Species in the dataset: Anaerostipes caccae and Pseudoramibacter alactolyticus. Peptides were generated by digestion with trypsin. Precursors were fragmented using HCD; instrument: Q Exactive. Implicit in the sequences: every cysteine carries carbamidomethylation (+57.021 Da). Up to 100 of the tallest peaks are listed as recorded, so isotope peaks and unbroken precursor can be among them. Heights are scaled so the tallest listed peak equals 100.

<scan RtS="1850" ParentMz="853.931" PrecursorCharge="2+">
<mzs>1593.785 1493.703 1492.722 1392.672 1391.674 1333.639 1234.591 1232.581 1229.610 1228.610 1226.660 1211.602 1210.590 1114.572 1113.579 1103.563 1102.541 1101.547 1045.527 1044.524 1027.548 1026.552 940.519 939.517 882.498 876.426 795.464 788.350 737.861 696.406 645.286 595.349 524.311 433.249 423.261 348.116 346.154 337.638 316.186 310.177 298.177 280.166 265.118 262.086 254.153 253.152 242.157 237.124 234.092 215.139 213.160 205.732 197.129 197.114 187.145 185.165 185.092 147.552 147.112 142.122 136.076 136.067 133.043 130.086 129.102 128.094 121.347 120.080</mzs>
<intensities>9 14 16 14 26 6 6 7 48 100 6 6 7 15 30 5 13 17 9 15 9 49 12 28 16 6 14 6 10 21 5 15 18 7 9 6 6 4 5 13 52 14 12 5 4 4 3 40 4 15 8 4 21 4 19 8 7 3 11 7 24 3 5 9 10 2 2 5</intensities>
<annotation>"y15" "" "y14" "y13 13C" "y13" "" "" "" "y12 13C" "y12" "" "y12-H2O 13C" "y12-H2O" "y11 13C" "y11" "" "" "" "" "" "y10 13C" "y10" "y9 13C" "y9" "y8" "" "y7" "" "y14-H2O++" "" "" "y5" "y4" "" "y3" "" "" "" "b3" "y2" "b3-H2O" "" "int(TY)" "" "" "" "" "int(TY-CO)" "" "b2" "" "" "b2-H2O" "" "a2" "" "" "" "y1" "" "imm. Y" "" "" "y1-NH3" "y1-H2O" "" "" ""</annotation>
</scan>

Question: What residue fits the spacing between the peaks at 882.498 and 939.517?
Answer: The match is glycine (G): gap 57.019, residue mass 57.021.

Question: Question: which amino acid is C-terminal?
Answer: The residue is lysine (K).

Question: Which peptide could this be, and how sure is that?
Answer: ITTYN[Deamidated]SSGSVTATLYK
Estimated confidence: 99%
Other candidates: none

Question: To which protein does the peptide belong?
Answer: Bacterial pre-peptidase domain protein (ANACAC_00641, B0MAR5, Anaerostipes caccae), residues 356 to 371.